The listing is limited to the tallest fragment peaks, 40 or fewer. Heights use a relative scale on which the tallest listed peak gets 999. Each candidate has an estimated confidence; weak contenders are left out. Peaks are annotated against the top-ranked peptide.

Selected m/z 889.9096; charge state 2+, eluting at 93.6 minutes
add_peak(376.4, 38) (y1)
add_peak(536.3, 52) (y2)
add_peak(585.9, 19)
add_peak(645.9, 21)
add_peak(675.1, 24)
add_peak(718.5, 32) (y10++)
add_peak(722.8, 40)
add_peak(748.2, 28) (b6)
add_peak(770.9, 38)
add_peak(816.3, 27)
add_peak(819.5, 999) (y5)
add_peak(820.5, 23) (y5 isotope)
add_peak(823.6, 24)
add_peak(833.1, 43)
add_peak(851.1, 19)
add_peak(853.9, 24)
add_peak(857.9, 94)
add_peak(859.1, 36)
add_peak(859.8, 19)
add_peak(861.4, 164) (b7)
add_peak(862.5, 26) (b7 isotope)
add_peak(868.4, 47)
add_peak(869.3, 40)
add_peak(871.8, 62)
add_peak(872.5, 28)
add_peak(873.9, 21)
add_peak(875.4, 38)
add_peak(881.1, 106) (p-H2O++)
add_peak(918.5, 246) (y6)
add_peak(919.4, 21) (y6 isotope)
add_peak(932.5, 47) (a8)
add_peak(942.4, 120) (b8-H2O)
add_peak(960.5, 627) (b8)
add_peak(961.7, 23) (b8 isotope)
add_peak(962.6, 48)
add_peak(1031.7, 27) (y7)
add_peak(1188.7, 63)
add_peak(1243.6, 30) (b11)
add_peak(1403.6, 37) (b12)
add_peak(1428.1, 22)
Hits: {"DIDEC(cam)DIVPDAC(cam)K(tmt)": "99%"}
Calculated mass: 1777.8065 Da
Precursor error: -1.1 ppm
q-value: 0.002
Protein match: EGF-containing fibulin-like extracellular matrix protein 1 (Efemp1, Q8BPB5)
Location: 44-56
Neutral mass: 1777.805 Da
Stretches of unproven order: D1-D3, E4-D6, P9-A11

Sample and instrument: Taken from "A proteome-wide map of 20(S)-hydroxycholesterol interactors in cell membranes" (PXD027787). Sample origin: Mus musculus. Proteins were proteolysed with trypsin. Fragmentation type: CID. MS2 resolution: low (0.5 m/z tolerance).